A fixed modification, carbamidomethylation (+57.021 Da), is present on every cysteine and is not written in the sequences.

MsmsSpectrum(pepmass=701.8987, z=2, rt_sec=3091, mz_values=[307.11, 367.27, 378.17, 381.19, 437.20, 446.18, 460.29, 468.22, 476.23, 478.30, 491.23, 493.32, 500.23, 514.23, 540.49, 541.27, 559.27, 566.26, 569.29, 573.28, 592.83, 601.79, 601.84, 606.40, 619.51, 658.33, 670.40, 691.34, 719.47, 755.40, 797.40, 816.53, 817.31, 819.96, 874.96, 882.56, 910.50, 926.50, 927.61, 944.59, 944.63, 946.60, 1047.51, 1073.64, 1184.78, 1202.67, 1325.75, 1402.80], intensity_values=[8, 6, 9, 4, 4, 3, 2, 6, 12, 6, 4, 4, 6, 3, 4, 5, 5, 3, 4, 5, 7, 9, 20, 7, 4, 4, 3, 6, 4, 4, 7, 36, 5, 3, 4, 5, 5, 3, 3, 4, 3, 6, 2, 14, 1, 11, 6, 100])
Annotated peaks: 493.32 y4+, 606.40 y5+ +I, 719.47 y6+ +I, 816.53 y7+ +P, 944.59 y8+ +Q, 1073.64 y9+ +E, 1202.67 y10+ +E, 601.84 y10++, 797.40 b7+, 910.50 b8+ +I, 592.83 y10-H2O++, 1402.80 precursor+, 460.29 internal IAFK, 500.23 internal LEEQ
Shortlist:
1. SLEEQPIIAFKK, 99%
Modified residues: none; Formula: C65H107N15O19; Intensity explained: 58%; Bonds covered: 7 of 11; Taxon: Flavobacterium johnsoniae; Residues whose order the peaks leave open: S1-L2, A9-K12

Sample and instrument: The sample was obtained from Flavobacterium johnsoniae. The sample: medium: CYE medium. Proteins were proteolysed with trypsin. Run on timsTOF Pro.